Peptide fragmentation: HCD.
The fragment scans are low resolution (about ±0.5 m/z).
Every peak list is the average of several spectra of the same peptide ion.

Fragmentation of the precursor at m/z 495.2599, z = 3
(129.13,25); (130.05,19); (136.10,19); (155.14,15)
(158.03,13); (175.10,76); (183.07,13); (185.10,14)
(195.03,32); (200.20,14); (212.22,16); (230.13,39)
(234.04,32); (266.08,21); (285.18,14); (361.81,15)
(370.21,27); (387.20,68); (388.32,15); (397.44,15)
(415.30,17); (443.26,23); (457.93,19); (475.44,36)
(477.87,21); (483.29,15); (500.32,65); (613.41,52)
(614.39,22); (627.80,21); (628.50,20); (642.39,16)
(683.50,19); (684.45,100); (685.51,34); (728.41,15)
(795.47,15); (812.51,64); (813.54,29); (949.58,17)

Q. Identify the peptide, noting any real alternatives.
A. TQASFHQAILPDR
Probability: 0.99

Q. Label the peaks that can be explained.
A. {"y6": 684.45, "y1": 175.10, "y3": 387.20, "y4": 500.32, "y7": 812.51, "y5": 613.41, "b2": 230.13, "y8^2+": 475.44, "y6 isotope": 685.51, "y7 isotope": 813.54, "b4-H2O or y3-NH3": 370.21, "y5 isotope": 614.39, "y11^2+": 627.80, "y8": 949.58, "b2-H2O": 212.22, "y7-NH3": 795.47, "y3 isotope": 388.32, "y4-NH3": 483.29}